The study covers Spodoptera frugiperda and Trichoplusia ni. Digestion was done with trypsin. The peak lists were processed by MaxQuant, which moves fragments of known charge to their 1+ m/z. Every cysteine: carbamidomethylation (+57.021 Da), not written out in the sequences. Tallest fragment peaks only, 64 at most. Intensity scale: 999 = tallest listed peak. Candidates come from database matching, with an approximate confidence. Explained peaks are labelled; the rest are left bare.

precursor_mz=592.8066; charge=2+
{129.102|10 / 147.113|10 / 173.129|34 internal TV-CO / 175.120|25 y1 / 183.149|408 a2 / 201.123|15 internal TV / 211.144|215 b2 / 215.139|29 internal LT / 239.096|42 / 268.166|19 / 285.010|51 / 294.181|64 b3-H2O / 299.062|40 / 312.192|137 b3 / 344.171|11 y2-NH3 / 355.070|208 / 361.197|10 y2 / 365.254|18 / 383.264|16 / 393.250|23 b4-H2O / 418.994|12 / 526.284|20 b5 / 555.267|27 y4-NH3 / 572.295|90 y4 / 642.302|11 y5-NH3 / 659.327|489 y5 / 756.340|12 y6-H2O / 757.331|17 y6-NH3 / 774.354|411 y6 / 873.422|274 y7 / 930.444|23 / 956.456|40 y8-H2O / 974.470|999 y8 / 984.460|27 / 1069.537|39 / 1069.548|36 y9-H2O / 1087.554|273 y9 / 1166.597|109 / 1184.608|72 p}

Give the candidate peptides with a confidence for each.
* PLTVDSPNWR (0.99)

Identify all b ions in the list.
b2, b3 and b5.

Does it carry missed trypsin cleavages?
There are none.

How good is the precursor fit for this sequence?
Calc. m/z 592.8066, error +0.1 ppm.